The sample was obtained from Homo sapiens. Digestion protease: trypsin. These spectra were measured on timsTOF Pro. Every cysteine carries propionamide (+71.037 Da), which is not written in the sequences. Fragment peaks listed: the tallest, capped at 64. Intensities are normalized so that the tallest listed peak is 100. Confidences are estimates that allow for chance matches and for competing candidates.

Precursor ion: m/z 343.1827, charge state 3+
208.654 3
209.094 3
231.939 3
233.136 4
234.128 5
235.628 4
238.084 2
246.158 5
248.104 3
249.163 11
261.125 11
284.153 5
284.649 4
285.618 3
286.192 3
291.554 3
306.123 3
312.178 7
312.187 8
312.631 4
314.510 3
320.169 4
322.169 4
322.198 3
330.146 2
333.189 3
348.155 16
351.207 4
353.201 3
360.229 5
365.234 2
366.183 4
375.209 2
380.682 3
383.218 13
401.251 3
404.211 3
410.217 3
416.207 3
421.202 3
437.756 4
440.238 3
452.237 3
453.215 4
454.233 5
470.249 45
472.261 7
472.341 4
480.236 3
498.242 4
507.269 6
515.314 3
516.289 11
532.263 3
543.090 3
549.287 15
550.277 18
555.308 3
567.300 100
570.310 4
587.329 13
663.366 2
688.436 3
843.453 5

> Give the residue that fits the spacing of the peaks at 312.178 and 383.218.
A residue mass of 71.037, that of alanine (A), matches the observed gap of 71.040.

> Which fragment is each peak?
* 312.178 = y2
* 383.218 = y3
* 470.249 = y4
* 235.628 = y4^2
* 567.300 = y5
* 284.153 = y5^2
* 843.453 = y7
* 348.155 = b3
* 366.183 = y3-NH3
* 452.237 = y4-H2O
* 453.215 = y4-NH3
* 549.287 = y5-H2O
* 550.277 = y5-NH3
* 663.366 = y6-NH3
* 330.146 = b3-H2O
* 261.125 = internal PY

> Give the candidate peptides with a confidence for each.
SPYLPSAHR
ID confidence: 0.99
Next best: none in contention

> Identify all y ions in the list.
y2, y3, y4, y5 and y7.

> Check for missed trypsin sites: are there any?
None were missed.